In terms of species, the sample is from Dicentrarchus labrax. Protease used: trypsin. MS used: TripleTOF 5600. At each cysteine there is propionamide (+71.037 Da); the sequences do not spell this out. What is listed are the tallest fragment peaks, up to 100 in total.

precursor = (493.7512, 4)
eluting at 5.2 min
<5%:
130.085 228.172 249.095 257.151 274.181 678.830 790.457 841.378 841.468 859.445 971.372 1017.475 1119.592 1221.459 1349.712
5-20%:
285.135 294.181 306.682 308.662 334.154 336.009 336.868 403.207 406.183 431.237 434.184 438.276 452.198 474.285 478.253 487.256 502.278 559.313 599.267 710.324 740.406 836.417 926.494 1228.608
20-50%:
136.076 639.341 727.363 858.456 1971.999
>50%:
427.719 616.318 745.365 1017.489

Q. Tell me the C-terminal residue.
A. K, that is, lysine.

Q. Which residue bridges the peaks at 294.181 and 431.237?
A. The gap is 137.056, which matches histidine (H), residue mass 137.059.

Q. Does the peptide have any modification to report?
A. Yes, namely oxidation on M3.

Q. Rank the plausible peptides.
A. RVM(ox)VHTNYPLEGQHFK (confident)

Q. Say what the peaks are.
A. 130.085 [y1-NH3]; 136.076 [Imm-Y]; 285.135 [int. HF]; 294.181 [y2]; 308.662 [y5++]; 403.207 [b3]; 427.719 [b7++]; 431.237 [y3]; 474.285 [a4]; 478.253 [y8++]; 502.278 [b4]; 616.318 [y5]; 639.341 [b5]; 678.830 [b11++]; 727.363 [y6-H2O]; 745.365 [y6]; 836.417 [b7-H2O]; 858.456 [y7]; 1017.489 [b8]

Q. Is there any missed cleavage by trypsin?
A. 1: after R1.